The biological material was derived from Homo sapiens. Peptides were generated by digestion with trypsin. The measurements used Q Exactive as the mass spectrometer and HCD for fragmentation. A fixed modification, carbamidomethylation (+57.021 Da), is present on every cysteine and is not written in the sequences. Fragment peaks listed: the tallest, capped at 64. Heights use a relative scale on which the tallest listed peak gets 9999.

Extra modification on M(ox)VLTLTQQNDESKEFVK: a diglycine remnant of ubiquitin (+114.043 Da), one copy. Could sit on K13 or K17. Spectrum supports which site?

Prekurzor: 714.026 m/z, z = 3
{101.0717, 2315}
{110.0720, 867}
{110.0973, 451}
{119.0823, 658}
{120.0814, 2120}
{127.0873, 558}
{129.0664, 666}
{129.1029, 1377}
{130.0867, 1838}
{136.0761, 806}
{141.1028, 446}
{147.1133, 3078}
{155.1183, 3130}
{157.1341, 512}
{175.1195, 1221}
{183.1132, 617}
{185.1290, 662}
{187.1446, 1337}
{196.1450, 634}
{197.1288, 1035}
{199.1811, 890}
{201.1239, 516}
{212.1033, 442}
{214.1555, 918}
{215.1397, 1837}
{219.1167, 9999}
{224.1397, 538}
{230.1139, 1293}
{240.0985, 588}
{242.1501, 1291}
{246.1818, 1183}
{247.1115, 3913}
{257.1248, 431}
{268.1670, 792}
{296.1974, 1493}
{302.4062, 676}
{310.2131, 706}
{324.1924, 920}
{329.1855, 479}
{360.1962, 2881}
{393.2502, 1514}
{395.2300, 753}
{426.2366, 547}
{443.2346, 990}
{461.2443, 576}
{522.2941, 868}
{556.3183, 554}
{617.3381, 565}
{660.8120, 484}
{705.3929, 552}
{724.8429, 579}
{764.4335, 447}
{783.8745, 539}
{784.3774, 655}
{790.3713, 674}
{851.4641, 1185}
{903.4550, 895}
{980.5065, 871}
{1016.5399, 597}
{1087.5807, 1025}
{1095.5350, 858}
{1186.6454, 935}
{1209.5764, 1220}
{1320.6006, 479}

The site that agrees with y1 at 147.1133, y2 at 246.1818 and y3 at 393.2502 is K13 and not K17. Modification site K13, peptide M(ox)VLTLTQQNDESK(gg)EFVK.

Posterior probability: 99%
Ions assigned: Q immonium at 101.0717, F immonium at 120.0814, y1-H2O at 129.1029, y1-NH3 at 130.0867, y1 at 147.1133, b2-CH4SO at 183.1132, internal LT-CO at 187.1446, y3^2 at 197.1288, internal TQ-H2O at 212.1033, internal LT at 215.1397, a2 at 219.1167, internal TQ at 230.1139, y2 at 246.1818, b2 at 247.1115, internal QQ at 257.1248, b3-CH4SO at 296.1974, b3 at 360.1962, y3 at 393.2502, y6^2 at 426.2366, b4-H2O at 443.2346, b4 at 461.2443, y4 at 522.2941, b5-H2O at 556.3183, y10-NH3^2 at 660.8120, y11-NH3^2 at 724.8429, y5 at 764.4335, y12^2 at 783.8745, y12^2 M+1 at 784.3774, y6 at 851.4641, y7 at 980.5065, y8 at 1095.5350, y9 at 1209.5764, y10-NH3 at 1320.6006